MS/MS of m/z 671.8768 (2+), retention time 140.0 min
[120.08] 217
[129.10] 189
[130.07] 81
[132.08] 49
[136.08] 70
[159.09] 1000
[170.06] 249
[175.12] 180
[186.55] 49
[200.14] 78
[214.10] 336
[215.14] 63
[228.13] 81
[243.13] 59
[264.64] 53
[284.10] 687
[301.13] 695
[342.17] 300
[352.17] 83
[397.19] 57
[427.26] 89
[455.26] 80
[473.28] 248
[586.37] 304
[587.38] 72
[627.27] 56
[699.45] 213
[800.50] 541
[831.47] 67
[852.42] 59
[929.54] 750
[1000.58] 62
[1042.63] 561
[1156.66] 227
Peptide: WNIETLLNALR
Confidence in the match: 0.99
Next best: none close
Calculated mass: 1341.7405 Da
From protein: Dual-specificity RNA methyltransferase RlmN (rlmN, A1B4Z8)
Precursor neutral mass: 1341.739 Da
Residues the ladder does not order: N8-L10
Peak annotations:
  159.09 W immonium
  175.12 y1
  200.14 int. NI-CO
  215.14 int. TL
  228.13 int. NI
  243.13 int. IE
  284.10 b2-NH3
  301.13 b2
  397.19 b3-NH3
  473.28 y4
  586.37 y5
  627.27 b5-NH3
  699.45 y6
  800.50 y7
  929.54 y8
  1042.63 y9
  1156.66 y10

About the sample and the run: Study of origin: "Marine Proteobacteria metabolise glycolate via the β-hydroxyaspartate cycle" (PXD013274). Sampled organism(s): Paracoccus denitrificans PD1222. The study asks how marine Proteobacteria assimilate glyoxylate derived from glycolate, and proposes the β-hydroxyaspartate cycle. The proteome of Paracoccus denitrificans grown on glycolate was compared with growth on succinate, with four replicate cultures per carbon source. Experimental condition: strain: PD1222; material: cells; time: mid-exponential phase; extract: SDS lysate, tryptic peptides (SP3). Protease: trypsin. Source instrument: Q Exactive.